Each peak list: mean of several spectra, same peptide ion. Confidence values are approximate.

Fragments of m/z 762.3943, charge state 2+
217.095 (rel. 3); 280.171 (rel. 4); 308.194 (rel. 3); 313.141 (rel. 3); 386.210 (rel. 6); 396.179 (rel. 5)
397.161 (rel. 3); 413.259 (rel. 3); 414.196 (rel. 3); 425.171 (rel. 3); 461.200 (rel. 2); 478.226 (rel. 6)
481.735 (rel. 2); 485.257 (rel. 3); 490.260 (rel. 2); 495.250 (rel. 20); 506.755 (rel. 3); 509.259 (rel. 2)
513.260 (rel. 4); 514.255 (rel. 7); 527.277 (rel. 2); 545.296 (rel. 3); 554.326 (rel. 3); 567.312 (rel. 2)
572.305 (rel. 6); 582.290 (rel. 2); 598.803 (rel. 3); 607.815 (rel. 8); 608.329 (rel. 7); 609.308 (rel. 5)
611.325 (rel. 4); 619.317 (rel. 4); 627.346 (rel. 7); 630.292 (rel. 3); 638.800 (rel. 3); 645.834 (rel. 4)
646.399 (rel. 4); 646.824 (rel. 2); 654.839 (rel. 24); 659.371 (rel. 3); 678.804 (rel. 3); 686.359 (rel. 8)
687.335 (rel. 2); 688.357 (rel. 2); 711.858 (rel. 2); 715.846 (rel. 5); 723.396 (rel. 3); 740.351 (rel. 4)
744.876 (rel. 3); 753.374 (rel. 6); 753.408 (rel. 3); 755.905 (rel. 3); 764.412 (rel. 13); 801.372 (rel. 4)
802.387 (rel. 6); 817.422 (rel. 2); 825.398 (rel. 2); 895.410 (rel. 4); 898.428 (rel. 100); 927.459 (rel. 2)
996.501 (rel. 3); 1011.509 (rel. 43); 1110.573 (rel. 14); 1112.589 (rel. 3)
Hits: {"TNPTVIPDNSVNPR": 0.99}
Mods: none
Calculated monoisotopic mass: 1522.7740 Da
Matched intensity: 64%
Bond coverage: 10 of 13
Order not fixed by the main ion series: S10-V11, N12-R14
Matched peaks: {"b3": 313.141, "y3": 386.210, "b4-18": 396.179, "b4-17": 397.161, "b4": 414.196, "a5": 485.257, "b5-18": 495.250, "b5": 513.260, "y5": 572.305, "b6-18": 608.329, "b6-17": 609.308, "y12-18^2": 645.834, "y12^2": 654.839, "y6": 686.359, "y13^2": 711.858, "b7": 723.396, "parent-18^2": 753.374, "y7": 801.372, "y8": 898.428, "y9": 1011.509, "y10": 1110.573}

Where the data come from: The sample was sourced from Zea mays. Fragmented using CID.